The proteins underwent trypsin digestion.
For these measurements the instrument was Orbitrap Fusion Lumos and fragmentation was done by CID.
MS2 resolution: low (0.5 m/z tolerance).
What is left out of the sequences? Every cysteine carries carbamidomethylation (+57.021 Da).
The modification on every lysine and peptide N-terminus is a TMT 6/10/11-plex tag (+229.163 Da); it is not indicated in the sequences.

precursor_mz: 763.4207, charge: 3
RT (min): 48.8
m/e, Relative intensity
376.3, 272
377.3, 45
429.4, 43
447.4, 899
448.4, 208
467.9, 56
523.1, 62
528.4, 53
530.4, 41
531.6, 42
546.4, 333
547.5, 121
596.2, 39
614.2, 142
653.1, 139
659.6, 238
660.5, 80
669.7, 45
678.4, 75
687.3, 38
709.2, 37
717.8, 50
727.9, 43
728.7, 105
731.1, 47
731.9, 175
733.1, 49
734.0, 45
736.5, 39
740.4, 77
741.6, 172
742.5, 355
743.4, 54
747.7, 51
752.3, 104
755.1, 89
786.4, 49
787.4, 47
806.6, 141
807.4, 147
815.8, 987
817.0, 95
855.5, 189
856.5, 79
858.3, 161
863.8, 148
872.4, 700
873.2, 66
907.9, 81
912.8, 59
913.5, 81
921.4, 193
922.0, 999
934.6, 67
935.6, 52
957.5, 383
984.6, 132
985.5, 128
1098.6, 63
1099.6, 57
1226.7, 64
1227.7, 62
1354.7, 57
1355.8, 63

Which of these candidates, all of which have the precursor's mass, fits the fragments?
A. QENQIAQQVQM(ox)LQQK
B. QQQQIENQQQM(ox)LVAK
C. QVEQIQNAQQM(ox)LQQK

B, i.e. QQQQIENQQQM(ox)LVAK.

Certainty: confident, 99%
What each peak is:
y1 376.3
y1 13C 377.3
y2-H2O 429.4
y2 447.4
y2 13C 448.4
y6^2 467.9
y3-H2O 528.4
y3 546.4
y3 13C 547.5
b8^2 614.2
y9^2 653.1
y4 659.6
y4 13C 660.5
b4 742.5
b4 13C 743.4
y5 or b11-H2O^2 806.6
b11^2 815.8
b5 855.5
b5 13C 856.5
b12^2 872.4
b13^2 921.4
y6 934.6
b14^2 957.5
b6 984.6
b7 1098.6
b8 1226.7
b8 13C 1227.7
b9 1354.7